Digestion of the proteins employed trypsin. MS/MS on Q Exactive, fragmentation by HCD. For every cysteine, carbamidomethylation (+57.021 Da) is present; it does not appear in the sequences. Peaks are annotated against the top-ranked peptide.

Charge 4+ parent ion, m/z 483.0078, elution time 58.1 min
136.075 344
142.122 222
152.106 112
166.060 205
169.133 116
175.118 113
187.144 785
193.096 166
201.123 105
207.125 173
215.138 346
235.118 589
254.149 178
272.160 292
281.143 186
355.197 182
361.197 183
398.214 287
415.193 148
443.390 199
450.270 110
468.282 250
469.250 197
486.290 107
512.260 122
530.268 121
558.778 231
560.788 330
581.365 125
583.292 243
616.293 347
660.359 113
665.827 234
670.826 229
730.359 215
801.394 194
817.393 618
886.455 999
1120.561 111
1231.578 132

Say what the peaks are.
398.21: y4, 469.25: y5, 583.29: y6, 730.36: y7, 817.39: y8, 530.27: y9^2, 558.78: y10^2, 1231.58: y11, 616.29: y11^2, 665.83: y12^2, 801.39: y15^2, 215.14: b2, 486.29: b5, 468.28: b5-18, 581.37: b6-18, 187.14: a2, 201.12: LS internal, 254.15: LSA-18 internal, 272.16: LSA internal, 415.19: DGK[+114.0429] internal

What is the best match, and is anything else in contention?
LTLSALVDGK[+114.0429]SFNAGGHK
P(correct): 0.99

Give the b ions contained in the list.
b2 and b5.

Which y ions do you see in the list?
y4, y5, y6, y7, y8, y9, y10, y11, y12 and y15.